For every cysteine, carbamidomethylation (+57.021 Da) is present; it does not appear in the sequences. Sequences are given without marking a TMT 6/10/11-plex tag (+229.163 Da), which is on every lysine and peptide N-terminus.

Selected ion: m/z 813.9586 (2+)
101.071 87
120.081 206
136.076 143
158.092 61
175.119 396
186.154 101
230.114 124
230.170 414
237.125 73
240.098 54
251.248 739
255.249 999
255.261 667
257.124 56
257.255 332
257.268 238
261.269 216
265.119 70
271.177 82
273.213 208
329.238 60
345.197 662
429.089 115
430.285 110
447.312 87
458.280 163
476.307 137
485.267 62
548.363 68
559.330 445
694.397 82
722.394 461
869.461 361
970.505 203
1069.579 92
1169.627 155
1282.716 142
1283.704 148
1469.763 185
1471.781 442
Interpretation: DITYFTQQLLR
Assignment confidence: secure
Not ruled out: none found
PTMs: only the fixed ones; Calculated monoisotopic mass: 1625.8980 Da; Error: +2.9 ppm; Explained intensity: 44%; Backbone bonds with an ion: 7 of 10; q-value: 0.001; Measured neutral mass: 1625.903 Da
Peak labels: 101.071 (immonium Q), 120.081 (immonium F), 136.076 (immonium Y), 158.092 (y1-NH3), 175.119 (y1), 230.170 (intact tag), 271.177 (y2-NH3), 345.197 (b1), 430.285 (a2), 458.280 (b2), 559.330 (b3), 694.397 (a4), 722.394 (b4), 869.461 (b5), 970.505 (b6), 1169.627 (y9), 1282.716 (y10)

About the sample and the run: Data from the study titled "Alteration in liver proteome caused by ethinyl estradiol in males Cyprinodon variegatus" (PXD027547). Sample: Cyprinodon variegatus. Sample details: run type: fraction series; material: liver; sex: male; TMT mix: 5 ethinyl estradiol 100 ng/L pools and 5 solvent control (DMSO) pools; time: 7 days exposure. Proteins were digested with trypsin. Spectrometer: LTQ Orbitrap Elite.